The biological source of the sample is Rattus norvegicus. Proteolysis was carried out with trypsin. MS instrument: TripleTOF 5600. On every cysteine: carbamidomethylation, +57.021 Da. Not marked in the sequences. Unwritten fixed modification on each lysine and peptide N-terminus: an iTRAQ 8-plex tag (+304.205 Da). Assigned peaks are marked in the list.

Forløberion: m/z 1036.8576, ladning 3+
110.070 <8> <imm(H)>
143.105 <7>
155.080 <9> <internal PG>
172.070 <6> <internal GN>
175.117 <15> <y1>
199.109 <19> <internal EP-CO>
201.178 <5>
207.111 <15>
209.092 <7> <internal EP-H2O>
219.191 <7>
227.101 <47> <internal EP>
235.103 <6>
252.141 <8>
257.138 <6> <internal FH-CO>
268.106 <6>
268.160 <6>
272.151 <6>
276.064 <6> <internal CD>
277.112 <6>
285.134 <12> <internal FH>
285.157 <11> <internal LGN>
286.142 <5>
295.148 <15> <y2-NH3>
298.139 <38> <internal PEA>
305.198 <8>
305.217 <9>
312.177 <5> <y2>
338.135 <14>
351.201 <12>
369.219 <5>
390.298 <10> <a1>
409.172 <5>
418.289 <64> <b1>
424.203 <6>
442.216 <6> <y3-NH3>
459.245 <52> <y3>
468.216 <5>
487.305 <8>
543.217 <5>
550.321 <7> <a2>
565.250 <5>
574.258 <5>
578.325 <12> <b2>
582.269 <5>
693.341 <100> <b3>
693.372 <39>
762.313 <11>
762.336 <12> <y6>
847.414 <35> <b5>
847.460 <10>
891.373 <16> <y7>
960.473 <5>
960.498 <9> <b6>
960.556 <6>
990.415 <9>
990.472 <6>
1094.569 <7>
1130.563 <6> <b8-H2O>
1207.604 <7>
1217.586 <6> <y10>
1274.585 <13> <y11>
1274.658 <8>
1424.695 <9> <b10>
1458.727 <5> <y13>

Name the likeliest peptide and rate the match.
ICDPGLTSFEPEALGNLVEGMDFHR, firm

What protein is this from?
Calcium/calmodulin-dependent protein kinase type II subunit beta (Camk2b, P08413), residues 436 to 460.

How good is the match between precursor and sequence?
A theoretical m/z of 1036.8406 puts the error at +16.4 ppm.